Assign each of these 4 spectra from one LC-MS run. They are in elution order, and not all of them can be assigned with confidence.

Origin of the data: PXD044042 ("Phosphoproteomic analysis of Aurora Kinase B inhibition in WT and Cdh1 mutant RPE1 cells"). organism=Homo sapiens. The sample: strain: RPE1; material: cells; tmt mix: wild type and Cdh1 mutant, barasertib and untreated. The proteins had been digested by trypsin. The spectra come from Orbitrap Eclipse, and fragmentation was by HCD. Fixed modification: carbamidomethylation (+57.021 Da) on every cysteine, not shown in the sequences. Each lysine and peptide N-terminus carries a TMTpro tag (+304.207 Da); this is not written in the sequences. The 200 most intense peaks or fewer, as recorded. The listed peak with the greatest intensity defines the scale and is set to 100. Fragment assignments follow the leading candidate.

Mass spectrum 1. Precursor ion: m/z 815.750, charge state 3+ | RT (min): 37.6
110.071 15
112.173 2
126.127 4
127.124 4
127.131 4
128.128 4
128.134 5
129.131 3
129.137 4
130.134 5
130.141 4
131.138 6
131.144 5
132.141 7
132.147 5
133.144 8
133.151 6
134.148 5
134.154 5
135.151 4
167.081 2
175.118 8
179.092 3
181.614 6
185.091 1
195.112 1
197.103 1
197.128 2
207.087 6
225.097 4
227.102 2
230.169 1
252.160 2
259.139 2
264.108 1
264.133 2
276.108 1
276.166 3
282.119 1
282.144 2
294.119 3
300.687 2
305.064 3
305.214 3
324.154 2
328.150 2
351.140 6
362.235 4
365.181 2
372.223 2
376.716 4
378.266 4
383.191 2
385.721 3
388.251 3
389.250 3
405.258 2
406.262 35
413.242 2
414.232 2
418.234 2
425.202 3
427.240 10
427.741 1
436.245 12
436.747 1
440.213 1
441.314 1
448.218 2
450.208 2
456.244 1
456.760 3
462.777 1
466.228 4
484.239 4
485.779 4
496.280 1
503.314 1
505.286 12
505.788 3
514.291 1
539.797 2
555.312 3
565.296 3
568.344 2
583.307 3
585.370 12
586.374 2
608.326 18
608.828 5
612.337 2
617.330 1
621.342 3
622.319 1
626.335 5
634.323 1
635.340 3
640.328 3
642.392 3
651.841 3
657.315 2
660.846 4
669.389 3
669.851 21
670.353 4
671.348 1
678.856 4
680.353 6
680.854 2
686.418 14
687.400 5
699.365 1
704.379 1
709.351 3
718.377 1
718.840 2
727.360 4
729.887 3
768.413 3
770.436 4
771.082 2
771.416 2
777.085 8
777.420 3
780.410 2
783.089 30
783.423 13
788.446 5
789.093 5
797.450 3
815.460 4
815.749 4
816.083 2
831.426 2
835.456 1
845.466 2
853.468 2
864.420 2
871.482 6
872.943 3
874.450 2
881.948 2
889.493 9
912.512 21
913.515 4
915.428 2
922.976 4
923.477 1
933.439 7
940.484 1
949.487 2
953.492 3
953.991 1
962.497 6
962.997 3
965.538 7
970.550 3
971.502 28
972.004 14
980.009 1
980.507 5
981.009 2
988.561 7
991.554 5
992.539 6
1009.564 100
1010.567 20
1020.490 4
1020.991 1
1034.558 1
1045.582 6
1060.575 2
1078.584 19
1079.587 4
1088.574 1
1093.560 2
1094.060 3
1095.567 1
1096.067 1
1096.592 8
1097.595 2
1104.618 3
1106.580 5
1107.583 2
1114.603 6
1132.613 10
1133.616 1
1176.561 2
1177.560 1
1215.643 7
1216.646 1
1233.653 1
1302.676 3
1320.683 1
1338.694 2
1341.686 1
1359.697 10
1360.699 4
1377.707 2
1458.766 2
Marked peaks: 175.118 y1 +R, 276.166 y2 +T, 389.250 y3 +L, 585.370 y5 +PV, 686.418 y6 +T, 912.512 y8 +PE, 456.760 y8²⁺, 1009.564 y9 +P, 505.286 y9²⁺, 1176.561 y10 +S[Phospho], 657.315 y11²⁺ +H, 1020.490 y19²⁺, 406.262 b1 +T, 503.314 b2 +P, 687.400 b4 +PS, 788.446 b5 +T, 889.493 b6 +T, 988.561 b7 +V, 1045.582 b8 +G, 1132.613 b9 +S, 635.340 b10²⁺ +H, 718.840 b11²⁺ +S[Phospho], 259.139 y2-NH3, 372.223 y3-NH3, 568.344 y5-NH3, 797.450 y7-H2O, 991.554 y9-H2O, 992.539 y9-NH3, 496.280 y9-H2O²⁺, 1078.584 y10-H3PO4, 539.797 y10-H3PO4²⁺, 1215.643 y11-H3PO4, 608.326 y11-H3PO4²⁺, 1302.676 y12-H3PO4, 651.841 y12-H3PO4²⁺, 1359.697 y13-H3PO4, 680.353 y13-H3PO4²⁺, 1458.766 y14-H3PO4, 729.887 y14-H3PO4²⁺, 780.410 y15-H3PO4²⁺, 874.450 y17-H3PO4²⁺, 922.976 y18-H3PO4²⁺, 971.502 y19-H3PO4²⁺, 669.389 b4-H2O, 770.436 b5-H2O, 871.482 b6-H2O, 970.550 b7-H2O, 1114.603 b9-H2O, 626.335 b10-H2O²⁺, 1338.694 b11-H3PO4, 669.851 b11-H3PO4²⁺, 718.377 b12-H3PO4²⁺, 831.426 b14-H3PO4²⁺, 881.948 b15-H3PO4²⁺, 980.009 b17-H3PO4²⁺, 378.266 a1, 1104.618 a9, 783.089 prec-H3PO4³⁺, 815.749 prec³⁺, 167.081 int(PS-H2O), 185.091 int(PS), 195.112 int(PP), 197.103 int(SH-CO), 197.128 int(PV), 207.087 int(SH-H2O), 225.097 int(SH), 227.102 int(PE), 264.108 int(GSH-H2O), 264.133 int(PPS-H2O), 282.119 int(GSH), 282.144 int(PPS), 305.064 int(HS[Phospho]), 324.154 int(PPE), 328.150 int(PET), 383.191 int(PPST), 425.202 int(PPET), 484.239 int(PPSTT), 583.307 int(PPSTTV), 110.071 immonium H, 305.214 whole tag, 126.127 reporter ion, 127.124 reporter ion, 127.131 reporter ion, 128.128 reporter ion, 128.134 reporter ion, 129.131 reporter ion, 129.137 reporter ion, 130.134 reporter ion, 130.141 reporter ion, 131.138 reporter ion, 131.144 reporter ion, 132.141 reporter ion, 132.147 reporter ion, 133.144 reporter ion, 133.151 reporter ion, 134.148 reporter ion, 134.154 reporter ion, 135.151 reporter ion, 505.788 y9²⁺+i, 586.374 y5+i, 608.828 y11-H3PO4²⁺+i, 670.353 b11-H3PO4²⁺+i, 680.854 y13-H3PO4²⁺+i, 783.423 prec-H3PO4³⁺+i, 816.083 prec³⁺+i, 913.515 y8+i, 923.477 y18-H3PO4²⁺+i, 972.004 y19-H3PO4²⁺+i, 1010.567 y9+i, 1020.991 y19²⁺+i, 1079.587 y10-H3PO4+i, 1133.616 b9+i, 1177.560 y10+i, 1216.646 y11-H3PO4+i, 1360.699 y13-H3PO4+i
Candidates:
1. TPPSTTVGSHS[Phospho]PPETPVLTR (confident)
Share of listed intensity explained: 75%; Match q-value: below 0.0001; Protein match: MYND-type zinc finger-containing chromatin reader ZMYND8 (ZMYND8, Q9ULU4); Location: 746-765

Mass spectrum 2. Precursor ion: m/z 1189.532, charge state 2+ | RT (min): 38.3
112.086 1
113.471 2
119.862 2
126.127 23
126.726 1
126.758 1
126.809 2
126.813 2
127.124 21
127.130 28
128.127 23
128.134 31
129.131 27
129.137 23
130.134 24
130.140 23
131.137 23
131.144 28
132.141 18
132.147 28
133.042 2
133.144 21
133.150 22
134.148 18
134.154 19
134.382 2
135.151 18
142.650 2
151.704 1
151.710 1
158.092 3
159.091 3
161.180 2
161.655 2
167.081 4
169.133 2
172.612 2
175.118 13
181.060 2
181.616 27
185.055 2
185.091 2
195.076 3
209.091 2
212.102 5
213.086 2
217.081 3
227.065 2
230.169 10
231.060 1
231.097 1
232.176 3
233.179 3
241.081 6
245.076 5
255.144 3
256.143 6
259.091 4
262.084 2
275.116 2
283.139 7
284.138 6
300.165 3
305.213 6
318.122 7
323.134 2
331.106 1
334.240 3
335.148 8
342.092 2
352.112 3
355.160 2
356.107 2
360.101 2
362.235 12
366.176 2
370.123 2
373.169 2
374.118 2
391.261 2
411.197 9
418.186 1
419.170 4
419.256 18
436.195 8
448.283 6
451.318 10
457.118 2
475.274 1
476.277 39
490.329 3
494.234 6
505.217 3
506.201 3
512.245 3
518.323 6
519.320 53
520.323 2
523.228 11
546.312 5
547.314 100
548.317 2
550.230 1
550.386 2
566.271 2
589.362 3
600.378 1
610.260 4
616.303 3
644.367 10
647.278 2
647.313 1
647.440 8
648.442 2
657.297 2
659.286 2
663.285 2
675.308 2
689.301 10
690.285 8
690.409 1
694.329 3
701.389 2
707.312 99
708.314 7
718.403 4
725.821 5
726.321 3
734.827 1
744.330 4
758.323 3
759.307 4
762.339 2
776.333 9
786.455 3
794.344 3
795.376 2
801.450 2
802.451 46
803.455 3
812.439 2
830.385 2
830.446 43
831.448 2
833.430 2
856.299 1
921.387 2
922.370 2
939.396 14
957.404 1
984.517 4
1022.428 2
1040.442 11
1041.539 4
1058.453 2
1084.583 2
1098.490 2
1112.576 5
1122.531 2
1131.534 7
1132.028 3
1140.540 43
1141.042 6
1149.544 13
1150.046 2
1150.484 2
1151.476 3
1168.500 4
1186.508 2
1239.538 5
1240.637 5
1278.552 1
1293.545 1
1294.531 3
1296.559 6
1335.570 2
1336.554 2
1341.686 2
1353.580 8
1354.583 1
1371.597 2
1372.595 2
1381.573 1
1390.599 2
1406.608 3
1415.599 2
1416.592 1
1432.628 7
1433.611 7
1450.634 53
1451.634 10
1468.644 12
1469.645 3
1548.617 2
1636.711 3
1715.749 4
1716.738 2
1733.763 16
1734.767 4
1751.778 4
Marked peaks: 175.118 y1 +R, 335.148 y2 +C, 436.195 y3 +T, 523.228 y4 +S, 610.260 y5 +S, 707.312 y6 +P, 1548.617 y14, 362.235 b1 +G, 419.256 b2 +G, 476.277 b3 +G, 547.314 b4 +A, 644.367 b5 +P, 830.446 b6 +W, 984.517 b8 +PG, 1041.539 b9 +G, 1112.576 b10 +A, 1240.637 b11 +Q, 1341.686 b12 +T, 158.092 y1-NH3, 318.122 y2-NH3, 418.186 y3-H2O, 419.170 y3-NH3, 505.217 y4-H2O, 506.201 y4-NH3, 689.301 y6-H2O, 690.285 y6-NH3, 776.333 y7-H3PO4, 856.299 y7-H2O, 939.396 y8-H3PO4, 1040.442 y9-H3PO4, 1168.500 y10-H3PO4, 1239.538 y11-H3PO4, 1296.559 y12-H3PO4, 1353.580 y13-H3PO4, 1450.634 y14-H3PO4, 725.821 y14-H3PO4²⁺, 1636.711 y15-H3PO4, 1733.763 y16-H3PO4, 812.439 b6-H2O, 1751.778 b15-NH3, 334.240 a1, 391.261 a2, 448.283 a3, 519.320 a4, 802.451 a6, 1084.583 a10, 1140.540 prec-H3PO4²⁺, 167.081 int(PS-H2O), 185.091 int(PS), 212.102 int(PGG), 256.143 int(PW-CO), 262.084 int(TC), 283.139 int(GGAP), 284.138 int(PW), 373.169 int(PSST), 411.197 int(PGGAQ), 512.245 int(PGGAQT), 566.271 int(PWPGGA), 112.086 immonium R-NH3, 133.042 immonium C(cam), 159.091 immonium W, 305.213 whole tag, 126.127 reporter ion, 127.124 reporter ion, 127.130 reporter ion, 128.127 reporter ion, 128.134 reporter ion, 129.131 reporter ion, 129.137 reporter ion, 130.134 reporter ion, 130.140 reporter ion, 131.137 reporter ion, 131.144 reporter ion, 132.141 reporter ion, 132.147 reporter ion, 133.144 reporter ion, 133.150 reporter ion, 134.148 reporter ion, 134.154 reporter ion, 135.151 reporter ion, 520.323 a4+i, 548.317 b4+i, 708.314 y6+i, 726.321 y14-H3PO4²⁺+i, 803.455 a6+i, 831.448 b6+i, 1141.042 prec-H3PO4²⁺+i, 1354.583 y13-H3PO4+i, 1451.634 y14-H3PO4+i, 1734.767 y16-H3PO4+i
Candidates:
1. GGGAPWPGGAQTYS[Phospho]PSSTCR (confident)
Share of listed intensity explained: 79%; Protein match: Protein MTSS 2 (MTSS2, Q765P7); Location: 287-306

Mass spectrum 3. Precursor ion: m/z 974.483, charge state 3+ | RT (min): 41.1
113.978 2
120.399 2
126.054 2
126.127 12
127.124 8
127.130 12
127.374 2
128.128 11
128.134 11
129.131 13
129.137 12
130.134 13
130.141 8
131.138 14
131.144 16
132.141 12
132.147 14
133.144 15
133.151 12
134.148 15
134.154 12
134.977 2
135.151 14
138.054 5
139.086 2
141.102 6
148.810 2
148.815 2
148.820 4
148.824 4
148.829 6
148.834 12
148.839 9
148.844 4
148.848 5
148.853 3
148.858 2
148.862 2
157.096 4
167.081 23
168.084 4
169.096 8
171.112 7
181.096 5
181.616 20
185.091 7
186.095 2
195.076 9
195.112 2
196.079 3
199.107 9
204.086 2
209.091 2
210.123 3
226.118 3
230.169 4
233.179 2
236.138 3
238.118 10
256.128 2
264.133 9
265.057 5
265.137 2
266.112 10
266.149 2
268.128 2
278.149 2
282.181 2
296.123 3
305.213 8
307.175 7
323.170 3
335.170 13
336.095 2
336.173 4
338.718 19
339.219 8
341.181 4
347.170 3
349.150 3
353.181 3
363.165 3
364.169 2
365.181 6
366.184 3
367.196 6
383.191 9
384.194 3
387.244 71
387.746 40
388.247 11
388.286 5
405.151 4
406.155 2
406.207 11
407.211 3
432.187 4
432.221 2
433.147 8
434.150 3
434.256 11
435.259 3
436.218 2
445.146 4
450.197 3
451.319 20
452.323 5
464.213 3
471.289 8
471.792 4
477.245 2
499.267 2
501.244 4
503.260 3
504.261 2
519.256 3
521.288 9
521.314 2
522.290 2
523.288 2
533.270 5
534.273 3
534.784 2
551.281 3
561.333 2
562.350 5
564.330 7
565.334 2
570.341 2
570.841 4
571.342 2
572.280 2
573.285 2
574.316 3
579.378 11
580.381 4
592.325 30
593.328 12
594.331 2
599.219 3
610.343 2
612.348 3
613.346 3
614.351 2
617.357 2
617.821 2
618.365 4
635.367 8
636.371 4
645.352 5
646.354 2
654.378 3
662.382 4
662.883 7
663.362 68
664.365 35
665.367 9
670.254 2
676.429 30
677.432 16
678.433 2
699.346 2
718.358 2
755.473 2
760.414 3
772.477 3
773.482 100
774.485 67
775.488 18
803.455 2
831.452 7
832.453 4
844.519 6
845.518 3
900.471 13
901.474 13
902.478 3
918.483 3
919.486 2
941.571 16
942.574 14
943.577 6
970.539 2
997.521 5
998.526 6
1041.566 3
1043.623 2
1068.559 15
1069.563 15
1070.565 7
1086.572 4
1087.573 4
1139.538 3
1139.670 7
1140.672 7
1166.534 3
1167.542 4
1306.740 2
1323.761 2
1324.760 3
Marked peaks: 451.319 y1 +K, 579.378 y2 +Q, 676.429 y3 +P, 338.718 y3²⁺, 773.482 y4 +P, 387.244 y4²⁺, 844.519 y5 +A, 941.571 y6 +P, 471.289 y6²⁺, 1139.670 y8 +PT, 570.341 y8²⁺, 434.256 b1 +E, 521.288 b2 +S, 592.325 b3 +A, 663.362 b4 +A, 760.414 b5 +P, 831.452 b6 +A, 918.483 b7 +S, 1086.572 b9 +PA, 562.350 y2-NH3, 755.473 y4-H2O, 561.333 y8-H2O²⁺, 574.316 b3-H2O, 645.352 b4-H2O, 900.471 b7-H2O, 997.521 b8-H2O, 1068.559 b9-H2O, 564.330 a3, 635.367 a4, 803.455 a6, 141.102 int(AP-CO), 157.096 int(SP-CO), 167.081 int(SP-H2O), 169.096 int(AP), 171.112 int(PT-CO), 181.096 int(PT-H2O), 185.091 int(SP), 195.112 int(PP), 199.107 int(PT), 226.118 int(PQ), 238.118 int(PAS-H2O), 256.128 int(PAS), 265.057 int(PS[Phospho]), 266.149 int(PAP), 323.170 int(PPQ), 336.095 int(APS[Phospho]), 353.181 int(PASP), 367.196 int(PTPA), 433.147 int(PAPS[Phospho]), 305.213 whole tag, 126.127 reporter ion, 127.124 reporter ion, 127.130 reporter ion, 128.128 reporter ion, 128.134 reporter ion, 129.131 reporter ion, 129.137 reporter ion, 130.134 reporter ion, 130.141 reporter ion, 131.138 reporter ion, 131.144 reporter ion, 132.141 reporter ion, 132.147 reporter ion, 133.144 reporter ion, 133.151 reporter ion, 134.148 reporter ion, 134.154 reporter ion, 135.151 reporter ion, 168.084 int(SP-H2O)+i, 186.095 int(SP)+i, 339.219 y3²⁺+i, 387.746 y4²⁺+i, 388.247 y4²⁺+2i, 434.150 int(PAPS[Phospho])+i, 435.259 b1+i, 452.323 y1+i, 471.792 y6²⁺+i, 522.290 b2+i, 565.334 a3+i, 580.381 y2+i, 593.328 b3+i, 594.331 b3+2i, 636.371 a4+i, 646.354 b4-H2O+i, 664.365 b4+i, 665.367 b4+2i, 677.432 y3+i, 678.433 y3+2i, 774.485 y4+i, 775.488 y4+2i, 832.453 b6+i, 845.518 y5+i, 901.474 b7-H2O+i, 902.478 b7-H2O+2i, 919.486 b7+i, 942.574 y6+i, 943.577 y6+2i, 998.526 b8-H2O+i, 1069.563 b9-H2O+i, 1070.565 b9-H2O+2i, 1087.573 b9+i, 1140.672 y8+i
Candidates:
1. ESAAPASPAPS[Phospho]PAPS[Phospho]PTPAPPQK (possible)
2. ESAAPAS[Phospho]PAPS[Phospho]PAPSPTPAPPQK (possible)
Protein match: MAP7 domain-containing protein 1 (MAP7D1, Q3KQU3); Location: 538-560

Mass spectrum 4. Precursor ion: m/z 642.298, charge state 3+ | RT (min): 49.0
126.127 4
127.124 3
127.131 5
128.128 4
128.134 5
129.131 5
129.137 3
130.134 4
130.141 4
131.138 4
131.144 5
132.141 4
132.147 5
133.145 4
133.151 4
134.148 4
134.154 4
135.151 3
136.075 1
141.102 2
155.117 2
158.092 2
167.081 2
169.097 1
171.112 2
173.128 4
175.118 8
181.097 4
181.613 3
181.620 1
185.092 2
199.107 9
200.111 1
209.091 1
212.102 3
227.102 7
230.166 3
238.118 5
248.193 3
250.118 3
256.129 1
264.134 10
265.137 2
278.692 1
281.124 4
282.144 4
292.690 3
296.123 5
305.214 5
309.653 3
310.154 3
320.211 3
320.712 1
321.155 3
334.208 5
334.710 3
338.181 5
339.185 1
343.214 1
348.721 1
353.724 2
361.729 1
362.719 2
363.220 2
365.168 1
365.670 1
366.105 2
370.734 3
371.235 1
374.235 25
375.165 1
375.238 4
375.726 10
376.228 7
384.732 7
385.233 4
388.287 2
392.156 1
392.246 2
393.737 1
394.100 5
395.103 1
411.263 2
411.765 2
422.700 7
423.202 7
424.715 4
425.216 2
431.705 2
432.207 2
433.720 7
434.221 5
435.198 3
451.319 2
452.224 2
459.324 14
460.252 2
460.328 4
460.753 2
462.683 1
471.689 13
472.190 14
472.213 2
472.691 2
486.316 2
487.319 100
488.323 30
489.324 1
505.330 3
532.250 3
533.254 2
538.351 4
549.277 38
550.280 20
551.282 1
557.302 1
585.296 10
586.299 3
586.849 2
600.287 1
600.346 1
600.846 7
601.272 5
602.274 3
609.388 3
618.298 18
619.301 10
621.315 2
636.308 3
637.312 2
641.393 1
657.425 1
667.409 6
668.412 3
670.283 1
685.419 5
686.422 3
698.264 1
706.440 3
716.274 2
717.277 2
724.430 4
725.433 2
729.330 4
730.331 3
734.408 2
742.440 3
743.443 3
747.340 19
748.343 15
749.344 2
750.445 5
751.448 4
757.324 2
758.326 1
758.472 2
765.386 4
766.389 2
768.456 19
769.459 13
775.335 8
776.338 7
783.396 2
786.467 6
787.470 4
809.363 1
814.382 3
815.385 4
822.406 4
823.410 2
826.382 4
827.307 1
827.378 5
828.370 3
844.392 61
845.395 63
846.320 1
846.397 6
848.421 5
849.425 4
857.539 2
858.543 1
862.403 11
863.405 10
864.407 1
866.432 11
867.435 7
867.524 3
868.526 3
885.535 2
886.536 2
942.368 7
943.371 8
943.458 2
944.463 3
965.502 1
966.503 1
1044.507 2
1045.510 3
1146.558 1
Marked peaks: 175.118 y1 +R, 338.181 y2 +Y, 452.224 y3 +N, 549.277 y4 +P, 716.274 y5 +S[Phospho], 942.368 y7 +PE, 471.689 y7²⁺, 472.213 b1 +S[Phospho], 585.296 b2 +L, 783.396 b4 +PT, 158.092 y1-NH3, 321.155 y2-NH3, 435.198 y3-NH3, 532.250 y4-NH3, 618.298 y5-H3PO4, 698.264 y5-H2O, 309.653 y5-H3PO4²⁺, 747.340 y6-H3PO4, 827.307 y6-H2O, 844.392 y7-H3PO4, 422.700 y7-H3PO4²⁺, 462.683 y7-H2O²⁺, 943.458 y8-H3PO4, 1044.507 y9-H3PO4, 487.319 b2-H3PO4, 685.419 b4-H3PO4, 765.386 b4-H2O, 786.467 b5-H3PO4, 866.432 b5-H2O, 885.535 b6-H3PO4, 965.502 b6-H2O, 557.302 a2, 171.112 int(PT-CO), 181.097 int(PT-H2O), 199.107 int(PT), 209.091 int(PE-H2O), 212.102 int(PN), 227.102 int(PE), 375.165 int(PNY), 394.100 int(PES[Phospho]), 136.075 immonium Y, 305.214 whole tag, 126.127 reporter ion, 127.124 reporter ion, 127.131 reporter ion, 128.128 reporter ion, 128.134 reporter ion, 129.131 reporter ion, 129.137 reporter ion, 130.134 reporter ion, 130.141 reporter ion, 131.138 reporter ion, 131.144 reporter ion, 132.141 reporter ion, 132.147 reporter ion, 133.145 reporter ion, 133.151 reporter ion, 134.148 reporter ion, 134.154 reporter ion, 135.151 reporter ion, 200.111 int(PT)+i, 339.185 y2+i, 395.103 int(PES[Phospho])+i, 472.190 y7²⁺+i, 472.691 y7²⁺+2i, 488.323 b2-H3PO4+i, 489.324 b2-H3PO4+2i, 533.254 y4-NH3+i, 550.280 y4+i, 551.282 y4+2i, 586.299 b2+i, 619.301 y5-H3PO4+i, 686.422 b4-H3PO4+i, 717.277 y5+i, 748.343 y6-H3PO4+i, 749.344 y6-H3PO4+2i, 766.389 b4-H2O+i, 787.470 b5-H3PO4+i, 845.395 y7-H3PO4+i, 846.397 y7-H3PO4+2i, 867.435 b5-H2O+i, 886.536 b6-H3PO4+i, 943.371 y7+i, 966.503 b6-H2O+i
Candidates:
1. S[Phospho]LPTTVPES[Phospho]PNYR (confident)
Share of listed intensity explained: 61%; Protein match: La-related protein 1 (LARP1, Q6PKG0); Location: 766-778